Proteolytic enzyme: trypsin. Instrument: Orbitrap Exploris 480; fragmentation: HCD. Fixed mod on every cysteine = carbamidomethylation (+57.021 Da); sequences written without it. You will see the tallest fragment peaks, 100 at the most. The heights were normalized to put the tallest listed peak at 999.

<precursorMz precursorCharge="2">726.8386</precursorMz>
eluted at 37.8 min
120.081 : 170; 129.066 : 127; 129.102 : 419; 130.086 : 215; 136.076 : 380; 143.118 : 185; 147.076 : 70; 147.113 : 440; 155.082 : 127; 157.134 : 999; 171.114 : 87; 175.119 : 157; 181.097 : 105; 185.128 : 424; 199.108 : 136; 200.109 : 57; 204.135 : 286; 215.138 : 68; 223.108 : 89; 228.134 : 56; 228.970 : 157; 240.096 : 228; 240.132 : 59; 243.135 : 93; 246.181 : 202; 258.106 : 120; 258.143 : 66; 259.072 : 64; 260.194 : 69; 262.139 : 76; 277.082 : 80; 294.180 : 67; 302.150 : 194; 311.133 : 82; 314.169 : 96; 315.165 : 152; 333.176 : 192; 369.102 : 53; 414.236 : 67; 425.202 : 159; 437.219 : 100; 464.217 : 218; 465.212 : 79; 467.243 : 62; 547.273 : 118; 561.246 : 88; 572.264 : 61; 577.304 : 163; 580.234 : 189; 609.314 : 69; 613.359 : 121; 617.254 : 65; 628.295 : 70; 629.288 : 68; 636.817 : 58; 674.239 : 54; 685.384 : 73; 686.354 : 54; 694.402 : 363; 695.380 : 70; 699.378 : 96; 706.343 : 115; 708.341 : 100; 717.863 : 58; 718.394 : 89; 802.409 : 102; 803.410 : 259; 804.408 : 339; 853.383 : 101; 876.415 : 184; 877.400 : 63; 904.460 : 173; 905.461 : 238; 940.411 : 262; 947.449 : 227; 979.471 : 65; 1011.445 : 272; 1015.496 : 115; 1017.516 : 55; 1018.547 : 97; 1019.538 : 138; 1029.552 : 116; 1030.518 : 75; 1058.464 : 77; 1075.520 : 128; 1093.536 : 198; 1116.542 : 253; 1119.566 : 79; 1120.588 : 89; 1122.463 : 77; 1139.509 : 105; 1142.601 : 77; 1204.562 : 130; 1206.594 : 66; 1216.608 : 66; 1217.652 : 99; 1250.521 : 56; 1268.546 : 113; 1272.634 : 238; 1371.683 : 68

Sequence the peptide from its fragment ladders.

With m/z 726.8386 and charge 2+, the precursor has a neutral mass of 1451.663 Da.

The y series is read from the C-terminus and starts from water plus a proton (19.018):
y1 147.113: +128.095 = K
y2 204.135: +57.022 = G
y3 333.176: +129.041 = E
y4 464.217: +131.041 = M
y5 577.304: +113.087 = L/I
y6 706.343: +129.039 = E
y7 853.383: +147.040 = M(+15.99)
y8 940.411: +87.028 = S
y9 1011.445: +71.034 = A
y10 1139.509: +128.064 = Q
y11 1268.546: +129.037 = E
From the end of the y ladder to the whole peptide (MH+): 184.12 = a gap consistent with A + L/I

b series from the N-terminal end, starting value H+ (1.007):
b2 185.128: +184.121 = a gap consistent with A + L/I
b3 314.169: +129.041 = E

Combined: [184.121 Da]EQASM[Oxidation]ELMEGK. These steps give only the mass of each gap. Mass does not tell L from I, so L stands for either.

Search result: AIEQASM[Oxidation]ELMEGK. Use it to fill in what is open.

The gap of 184.121 is AI, calculated 184.121.
Calculated mass 1451.664 Da; observed 1451.663 Da.

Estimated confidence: firm, 99%
Marked peaks: y1 = 147.113, y2 = 204.135, y3 = 333.176, y4 = 464.217, y5 = 577.304, y6 = 706.343, y7 = 853.383, y8 = 940.411, y9 = 1011.445, y10 = 1139.509, y11 = 1268.546, b2 = 185.128, b3 = 314.169, y1-H2O = 129.102, y1-NH3 = 130.086, y3-H2O = 315.165, y8-CH4SO = 876.415, y9-CH4SO = 947.449, y10-H2O++ = 561.246, b4-NH3 = 425.202, a2 = 157.134